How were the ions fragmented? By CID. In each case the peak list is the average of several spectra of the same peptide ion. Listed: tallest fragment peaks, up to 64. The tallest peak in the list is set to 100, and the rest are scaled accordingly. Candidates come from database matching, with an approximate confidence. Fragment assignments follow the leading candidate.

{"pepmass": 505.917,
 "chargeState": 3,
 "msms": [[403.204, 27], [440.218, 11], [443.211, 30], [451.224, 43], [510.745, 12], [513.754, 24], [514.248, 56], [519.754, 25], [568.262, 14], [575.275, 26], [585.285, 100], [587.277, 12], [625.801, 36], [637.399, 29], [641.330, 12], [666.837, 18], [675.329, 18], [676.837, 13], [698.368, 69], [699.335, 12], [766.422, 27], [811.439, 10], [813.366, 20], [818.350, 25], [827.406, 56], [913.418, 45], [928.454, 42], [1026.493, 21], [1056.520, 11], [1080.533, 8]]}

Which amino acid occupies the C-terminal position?
R (arginine).

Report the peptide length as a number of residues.
13 residues in total.

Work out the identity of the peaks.
- y3, 443.211
- y4, 514.248
- y9-H2O^2+, 519.754
- y5-NH3, 568.262
- y5, 585.285
- y6, 698.368
- b7, 818.350
- y7, 827.406
- y8, 928.454
- y9, 1056.520

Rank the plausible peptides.
TWATQTELAAMHR (confidence 99%)

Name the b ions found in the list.
b7.

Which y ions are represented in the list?
y3, y4, y5, y6, y7, y8 and y9.

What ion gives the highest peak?
Peak m/z 585.285 -> y5: the last 5 residues (AAMHR), charge 1+.